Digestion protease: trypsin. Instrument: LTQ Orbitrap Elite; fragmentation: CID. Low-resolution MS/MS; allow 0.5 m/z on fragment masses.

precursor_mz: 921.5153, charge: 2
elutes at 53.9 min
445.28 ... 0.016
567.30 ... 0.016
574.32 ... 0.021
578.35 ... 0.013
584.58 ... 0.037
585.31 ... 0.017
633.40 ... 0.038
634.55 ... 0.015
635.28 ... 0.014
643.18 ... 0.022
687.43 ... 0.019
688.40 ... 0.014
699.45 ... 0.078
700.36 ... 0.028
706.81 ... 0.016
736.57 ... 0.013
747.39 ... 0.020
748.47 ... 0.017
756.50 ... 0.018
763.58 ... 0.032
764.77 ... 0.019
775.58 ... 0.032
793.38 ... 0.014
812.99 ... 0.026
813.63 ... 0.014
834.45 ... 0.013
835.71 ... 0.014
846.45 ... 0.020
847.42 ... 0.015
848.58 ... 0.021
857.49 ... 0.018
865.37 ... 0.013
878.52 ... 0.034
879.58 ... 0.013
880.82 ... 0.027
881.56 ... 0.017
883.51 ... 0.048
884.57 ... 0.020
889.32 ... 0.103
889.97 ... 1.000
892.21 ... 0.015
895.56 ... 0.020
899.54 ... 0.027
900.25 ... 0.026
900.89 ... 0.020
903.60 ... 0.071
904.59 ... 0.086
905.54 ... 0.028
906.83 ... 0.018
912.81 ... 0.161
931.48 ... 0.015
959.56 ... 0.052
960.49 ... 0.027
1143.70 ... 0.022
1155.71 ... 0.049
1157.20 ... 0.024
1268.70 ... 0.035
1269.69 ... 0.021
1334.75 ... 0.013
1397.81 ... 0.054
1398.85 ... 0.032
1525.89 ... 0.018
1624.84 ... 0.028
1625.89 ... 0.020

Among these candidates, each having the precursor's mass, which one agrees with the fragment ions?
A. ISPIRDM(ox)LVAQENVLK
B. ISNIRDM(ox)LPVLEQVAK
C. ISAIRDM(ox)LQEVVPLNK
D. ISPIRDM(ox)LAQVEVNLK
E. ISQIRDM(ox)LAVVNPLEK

Result: B, ISNIRDM(ox)LPVLEQVAK.

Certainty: very strong, 99%
Fragment ions: [(574.32, "y5"), (687.43, "y6"), (883.51, "y8"), (1143.70, "y10"), (584.58, "b5"), (699.45, "b6"), (959.56, "b8"), (1155.71, "b10"), (1268.70, "b11"), (1525.89, "b13"), (763.58, "b13^2"), (848.58, "b15^2"), (912.81, "precursor-18^2"), (700.36, "b6+i"), (884.57, "y8+i"), (960.49, "b8+i"), (1269.69, "b11+i")]